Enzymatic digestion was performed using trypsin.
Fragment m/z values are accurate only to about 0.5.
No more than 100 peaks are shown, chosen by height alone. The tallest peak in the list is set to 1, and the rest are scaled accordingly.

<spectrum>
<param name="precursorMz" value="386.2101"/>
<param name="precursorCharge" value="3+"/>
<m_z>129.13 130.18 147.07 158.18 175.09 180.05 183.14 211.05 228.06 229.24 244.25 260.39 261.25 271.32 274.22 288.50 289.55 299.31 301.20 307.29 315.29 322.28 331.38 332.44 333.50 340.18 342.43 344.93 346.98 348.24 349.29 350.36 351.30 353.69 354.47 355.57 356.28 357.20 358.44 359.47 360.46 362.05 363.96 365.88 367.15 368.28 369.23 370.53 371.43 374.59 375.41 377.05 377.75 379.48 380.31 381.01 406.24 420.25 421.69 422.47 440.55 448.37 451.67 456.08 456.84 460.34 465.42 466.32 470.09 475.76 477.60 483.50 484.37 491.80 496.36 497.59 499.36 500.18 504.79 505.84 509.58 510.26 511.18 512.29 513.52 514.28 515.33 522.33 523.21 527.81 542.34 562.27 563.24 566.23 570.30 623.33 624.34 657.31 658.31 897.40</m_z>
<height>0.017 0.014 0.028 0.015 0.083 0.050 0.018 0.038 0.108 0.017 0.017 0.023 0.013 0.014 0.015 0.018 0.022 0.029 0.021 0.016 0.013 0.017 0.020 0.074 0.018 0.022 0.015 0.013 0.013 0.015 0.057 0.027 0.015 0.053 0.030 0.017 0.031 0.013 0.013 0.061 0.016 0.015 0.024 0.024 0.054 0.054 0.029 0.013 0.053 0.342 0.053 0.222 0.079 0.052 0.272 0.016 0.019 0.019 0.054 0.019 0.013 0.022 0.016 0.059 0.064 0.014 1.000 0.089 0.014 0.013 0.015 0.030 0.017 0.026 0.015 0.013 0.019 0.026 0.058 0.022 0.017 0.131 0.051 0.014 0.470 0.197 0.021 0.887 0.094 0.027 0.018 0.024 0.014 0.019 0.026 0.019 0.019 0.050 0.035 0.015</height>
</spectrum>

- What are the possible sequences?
  INSMNHSLIK (prob. 99%)

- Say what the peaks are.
  147.07 y1, 228.06 b2, 299.31 y5^2, 349.29 b6^2, 380.31 parent-18^3, 421.69 y7^2, 465.42 y8^2, 513.52 y9-18^2, 522.33 y9^2

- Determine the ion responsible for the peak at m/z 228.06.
  The signal at m/z 228.06 is annotated b2: the first 2 residues (IN), charge 1+.

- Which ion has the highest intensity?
  m/z 465.42 is identified as y8^2, representing the last 8 residues (SMNHSLIK), charge 2+.